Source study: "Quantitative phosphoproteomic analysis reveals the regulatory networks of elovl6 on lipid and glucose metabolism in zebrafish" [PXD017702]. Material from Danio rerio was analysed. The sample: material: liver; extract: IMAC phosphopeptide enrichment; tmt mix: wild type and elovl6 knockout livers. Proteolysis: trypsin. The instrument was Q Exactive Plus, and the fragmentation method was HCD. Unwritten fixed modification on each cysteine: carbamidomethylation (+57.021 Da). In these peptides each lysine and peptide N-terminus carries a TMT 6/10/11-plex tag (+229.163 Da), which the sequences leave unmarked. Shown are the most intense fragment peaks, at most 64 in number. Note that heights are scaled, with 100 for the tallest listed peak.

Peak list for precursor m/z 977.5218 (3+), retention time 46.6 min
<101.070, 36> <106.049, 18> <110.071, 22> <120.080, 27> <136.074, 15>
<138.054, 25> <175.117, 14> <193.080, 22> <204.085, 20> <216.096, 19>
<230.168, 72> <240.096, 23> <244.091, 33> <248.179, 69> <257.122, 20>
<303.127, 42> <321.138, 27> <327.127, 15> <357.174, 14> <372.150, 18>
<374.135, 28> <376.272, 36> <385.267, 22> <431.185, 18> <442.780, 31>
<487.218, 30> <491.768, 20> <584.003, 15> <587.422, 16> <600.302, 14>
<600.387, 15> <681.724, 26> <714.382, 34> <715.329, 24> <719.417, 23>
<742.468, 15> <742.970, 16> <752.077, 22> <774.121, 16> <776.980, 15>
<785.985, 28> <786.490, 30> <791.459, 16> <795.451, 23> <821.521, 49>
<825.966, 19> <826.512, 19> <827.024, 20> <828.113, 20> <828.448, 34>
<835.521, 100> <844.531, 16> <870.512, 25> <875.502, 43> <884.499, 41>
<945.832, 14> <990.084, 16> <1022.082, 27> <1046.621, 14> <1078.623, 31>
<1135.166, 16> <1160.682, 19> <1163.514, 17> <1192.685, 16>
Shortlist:
#1 KLS(+79.97)DLKESVPM(+15.99)EILDQQSS 0.99
Modifications: phosphorylation on S3 and oxidation on M11 | Elemental formula: C115[13C]12H216N26[15N]3O44PS | Monoisotopic mass: 2929.5328 Da | Error: +3.7 ppm | Bonds covered: 7 of 18 | Protein: Type-2 angiotensin II receptor (agtr2, Q5CZS2) | Protein's organism: Danio rerio | Residues whose order the peaks leave open: L2-D4, L5-E7, S8-V9, P10-Q16
Fragment ions:
101.07  imm(Q)
106.05  y1
193.08  y2
230.17  cleaved tag
303.13  y3-18
321.14  y3
357.17  internal-LDQ
372.15  internal-DQQ
374.14  internal-PM(+15.99)E
385.27  b3-98(2+)
431.19  y4-18
442.78  b4-98(2+)
487.22  internal-PM(+15.99)EI
491.77  b4(2+)
587.42  b1
600.30  internal-PM(+15.99)EIL
600.39  internal-LKE
715.33  internal-PM(+15.99)EILD
742.47  b7-98(2+)
742.97  b7-98(2+) isotope
785.99  b8-98(2+)
786.49  b8-98(2+) isotope
791.46  b7(2+)
825.97  b8-18(2+)
835.52  b9-98(2+)
875.50  b9-18(2+)
884.50  b9(2+)
1022.08  b12-98(2+)
1078.62  b13-98(2+)
1135.17  b14-98(2+)
1163.51  y10
1192.69  b15-98(2+)